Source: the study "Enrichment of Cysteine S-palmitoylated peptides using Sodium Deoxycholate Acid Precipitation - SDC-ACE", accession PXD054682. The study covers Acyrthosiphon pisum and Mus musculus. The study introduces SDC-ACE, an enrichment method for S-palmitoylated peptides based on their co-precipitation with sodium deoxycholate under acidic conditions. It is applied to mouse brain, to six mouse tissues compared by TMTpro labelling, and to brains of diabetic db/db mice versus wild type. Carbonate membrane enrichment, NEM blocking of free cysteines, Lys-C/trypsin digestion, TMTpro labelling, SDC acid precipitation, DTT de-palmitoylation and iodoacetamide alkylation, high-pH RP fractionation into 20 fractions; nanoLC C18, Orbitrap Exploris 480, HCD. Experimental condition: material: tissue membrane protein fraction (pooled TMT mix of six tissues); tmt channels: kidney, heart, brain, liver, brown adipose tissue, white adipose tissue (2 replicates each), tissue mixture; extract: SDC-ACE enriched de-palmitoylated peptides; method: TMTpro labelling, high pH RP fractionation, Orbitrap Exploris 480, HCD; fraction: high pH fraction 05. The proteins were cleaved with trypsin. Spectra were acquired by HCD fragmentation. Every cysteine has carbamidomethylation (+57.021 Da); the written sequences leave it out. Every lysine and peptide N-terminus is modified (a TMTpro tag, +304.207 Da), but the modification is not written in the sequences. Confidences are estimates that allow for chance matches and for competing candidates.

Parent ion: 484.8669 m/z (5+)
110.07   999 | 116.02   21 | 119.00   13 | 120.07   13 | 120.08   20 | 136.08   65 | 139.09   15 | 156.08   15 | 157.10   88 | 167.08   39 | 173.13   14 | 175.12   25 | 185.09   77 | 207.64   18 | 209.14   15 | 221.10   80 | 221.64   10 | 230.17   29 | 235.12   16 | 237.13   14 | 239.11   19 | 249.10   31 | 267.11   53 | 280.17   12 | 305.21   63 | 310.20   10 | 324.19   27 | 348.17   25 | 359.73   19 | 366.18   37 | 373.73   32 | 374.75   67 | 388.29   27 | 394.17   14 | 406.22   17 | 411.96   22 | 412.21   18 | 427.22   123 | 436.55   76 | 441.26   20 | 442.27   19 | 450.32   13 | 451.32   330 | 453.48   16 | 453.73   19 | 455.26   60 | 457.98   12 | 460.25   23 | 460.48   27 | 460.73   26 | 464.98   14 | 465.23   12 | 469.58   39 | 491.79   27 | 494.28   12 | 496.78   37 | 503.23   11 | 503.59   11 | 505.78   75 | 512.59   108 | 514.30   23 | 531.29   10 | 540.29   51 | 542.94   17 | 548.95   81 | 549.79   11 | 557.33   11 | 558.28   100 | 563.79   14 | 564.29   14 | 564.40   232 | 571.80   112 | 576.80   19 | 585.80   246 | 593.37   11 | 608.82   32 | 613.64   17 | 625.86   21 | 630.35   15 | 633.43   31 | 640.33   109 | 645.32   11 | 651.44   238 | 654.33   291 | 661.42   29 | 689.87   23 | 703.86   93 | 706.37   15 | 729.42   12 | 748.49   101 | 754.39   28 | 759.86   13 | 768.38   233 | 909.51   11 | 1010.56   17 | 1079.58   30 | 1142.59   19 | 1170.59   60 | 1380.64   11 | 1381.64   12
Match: RGEVYTCHVEHPSLK, probability 0.99
Mods: only the fixed ones | Elemental formula: C94[13C]14H172N26[15N]4O30S | Calculated monoisotopic mass: 2419.2927 Da | Precursor mass error: +2.2 ppm | Share of listed intensity explained: 74% | Bond coverage: 12 of 14 | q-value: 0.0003 | Order not fixed by the main ion series: R1-E3
Annotated peaks: Imm-H at 110.07; Imm-Y at 136.08; internal-PS-CO at 157.10; internal-PS-H2O at 167.08; internal-PS at 185.09; internal-HV-CO at 209.14; internal-HP at 235.12; internal-HV at 237.13; internal-EH-CO at 239.11; internal-EH-H2O at 249.10; internal-EH at 267.11; cleaved tag at 305.21; b3(2+) at 324.19; internal-HVE-H2O at 348.17; internal-HVE at 366.18; b4(2+) at 373.73; y4(2+) at 374.75; b8(3+) at 436.55; y1 at 451.32; b5(2+) at 455.26; b9(3+) at 469.58; b6-H2O(2+) at 496.78; internal-HVEH at 503.23; b6(2+) at 505.78; b10(3+) at 512.59; y7(2+) at 557.33; b11(3+) at 558.28; y2 at 564.40; b7-H2O(2+) at 576.80; b7(2+) at 585.80; y8(2+) at 625.86; b3-NH3 at 630.35; y3-H2O at 633.43; b8-H2O(2+) at 645.32; y3 at 651.44; b8(2+) at 654.33; b9(2+) at 703.86; b4-NH3 at 729.42; y4 at 748.49; b10(2+) at 768.38; b5 at 909.51; b6 at 1010.56; a7 at 1142.59; b7 at 1170.59